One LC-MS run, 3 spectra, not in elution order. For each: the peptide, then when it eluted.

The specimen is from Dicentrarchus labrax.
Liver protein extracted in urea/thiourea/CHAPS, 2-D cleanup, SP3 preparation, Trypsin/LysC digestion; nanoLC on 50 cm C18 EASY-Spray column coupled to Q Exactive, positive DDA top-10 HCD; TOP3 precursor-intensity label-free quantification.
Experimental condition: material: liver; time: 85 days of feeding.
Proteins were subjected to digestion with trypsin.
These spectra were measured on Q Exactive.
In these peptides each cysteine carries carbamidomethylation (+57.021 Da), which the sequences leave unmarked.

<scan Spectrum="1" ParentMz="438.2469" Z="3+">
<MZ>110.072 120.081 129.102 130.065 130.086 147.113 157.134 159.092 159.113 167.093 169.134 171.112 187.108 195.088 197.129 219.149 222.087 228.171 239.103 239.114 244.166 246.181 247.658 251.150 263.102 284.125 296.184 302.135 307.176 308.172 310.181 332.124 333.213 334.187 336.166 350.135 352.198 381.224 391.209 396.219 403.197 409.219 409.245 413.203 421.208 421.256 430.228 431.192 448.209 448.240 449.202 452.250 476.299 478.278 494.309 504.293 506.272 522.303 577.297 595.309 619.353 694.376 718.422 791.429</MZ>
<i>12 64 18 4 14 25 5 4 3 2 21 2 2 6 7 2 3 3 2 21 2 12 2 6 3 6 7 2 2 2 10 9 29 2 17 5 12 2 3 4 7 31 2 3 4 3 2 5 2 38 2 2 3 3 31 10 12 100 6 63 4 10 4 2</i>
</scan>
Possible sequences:
* THLGLPVFN(deam)SVK (99%)
Peak assignments: 147.113 y1 +K; 246.181 y2 +V; 333.213 y3 +S; 448.240 y4 +N(deam); 595.309 y5 +F; 694.376 y6 +V; 791.429 y7 +P; 396.219 y7^2; 239.114 b2 +TH; 352.198 b3 +L; 409.219 b4 +G; 522.303 b5 +L; 619.353 b6 +P; 310.181 b6^2; 718.422 b7 +V; 129.102 y1-H2O; 130.086 y1-NH3; 228.171 y2-H2O; 430.228 y4-H2O; 577.297 y5-H2O; 334.187 b3-H2O; 391.209 b4-H2O; 504.293 b5-H2O; 381.224 a4; 494.309 a5; 159.113 internal SV-CO; 169.134 internal PV-CO; 171.112 internal LG; 187.108 internal SV; 197.129 internal PV; 251.150 internal HL; 263.102 internal FN(deam); 284.125 internal N(deam)SV-H2O; 302.135 internal N(deam)SV; 308.172 internal HLG; 332.124 internal FN(deam)S-H2O; 350.135 internal FN(deam)S; 421.256 internal HLGL; 449.202 internal VFN(deam)S; 110.072 imm(H); 120.081 imm(F)
Recorded at 81.5 min

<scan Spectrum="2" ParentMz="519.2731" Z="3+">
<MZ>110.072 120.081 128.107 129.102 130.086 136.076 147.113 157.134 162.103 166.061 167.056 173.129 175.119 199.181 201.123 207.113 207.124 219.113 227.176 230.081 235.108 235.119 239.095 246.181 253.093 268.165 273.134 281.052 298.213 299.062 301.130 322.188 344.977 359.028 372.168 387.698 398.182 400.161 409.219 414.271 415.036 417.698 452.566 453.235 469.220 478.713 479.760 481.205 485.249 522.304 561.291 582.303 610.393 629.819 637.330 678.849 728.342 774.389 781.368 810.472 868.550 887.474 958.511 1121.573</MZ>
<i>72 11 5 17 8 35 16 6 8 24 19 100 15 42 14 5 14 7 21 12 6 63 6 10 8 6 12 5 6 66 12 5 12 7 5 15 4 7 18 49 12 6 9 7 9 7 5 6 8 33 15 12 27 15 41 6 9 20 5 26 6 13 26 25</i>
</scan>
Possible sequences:
* SLPHYALHDISFR (99%)
Peak assignments: 175.119 y1 +R; 322.188 y2 +F; 409.219 y3 +S; 522.304 y4 +I; 637.330 y5 +D; 774.389 y6 +H; 387.698 y6^2; 887.474 y7 +L; 958.511 y8 +A; 479.760 y8^2; 1121.573 y9 +Y; 561.291 y9^2; 629.819 y10^2 +H; 452.566 y11^3 +P; 201.123 b2 +SL; 173.129 a2; 207.113 internal YA-CO; 207.124 internal PH-CO; 235.108 internal YA; 235.119 internal PH; 253.093 internal HD; 273.134 internal HY-CO; 301.130 internal HY; 372.168 internal HYA; 398.182 internal PHY; 469.220 internal PHYA; 485.249 internal HYAL; 582.303 internal PHYAL; 110.072 imm(H); 120.081 imm(F); 136.076 imm(Y)
Recorded at 67.2 min

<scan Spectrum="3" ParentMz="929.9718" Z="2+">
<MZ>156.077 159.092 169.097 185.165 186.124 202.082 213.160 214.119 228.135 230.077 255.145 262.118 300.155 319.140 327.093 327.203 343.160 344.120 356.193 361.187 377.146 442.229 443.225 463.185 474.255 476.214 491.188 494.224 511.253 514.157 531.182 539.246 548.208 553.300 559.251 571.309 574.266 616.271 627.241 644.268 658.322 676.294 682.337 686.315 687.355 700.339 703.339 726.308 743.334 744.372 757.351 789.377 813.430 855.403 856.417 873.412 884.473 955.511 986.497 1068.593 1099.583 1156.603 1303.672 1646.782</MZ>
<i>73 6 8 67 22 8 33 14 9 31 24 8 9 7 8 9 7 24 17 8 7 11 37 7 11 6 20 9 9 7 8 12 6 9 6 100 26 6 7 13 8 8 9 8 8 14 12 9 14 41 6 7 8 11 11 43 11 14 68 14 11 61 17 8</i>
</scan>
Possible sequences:
* VINDNFGIIEGLMSTVH (99%)
Peak assignments: 156.077 y1 +H; 255.145 y2 +V; 356.193 y3 +T; 443.225 y4 +S; 574.266 y5 +M; 687.355 y6 +L; 744.372 y7 +G; 873.412 y8 +E; 986.497 y9 +I; 1099.583 y10 +I; 1156.603 y11 +G; 1303.672 y12 +F; 1646.782 y15 +NDN; 213.160 b2 +VI; 327.203 b3 +N; 442.229 b4 +D; 703.339 b6 +NF; 855.403 y8-H2O; 539.246 b5-NH3; 686.315 b6-NH3; 743.334 b7-NH3; 856.417 b8-NH3; 185.165 a2; 202.082 internal ND-CO; 228.135 internal IN; 230.077 internal ND; 262.118 internal NF; 300.155 internal IEG; 319.140 internal NFG; 343.160 internal IND; 344.120 internal NDN; 377.146 internal DNF; 491.188 internal NDNF
Recorded at 145.7 min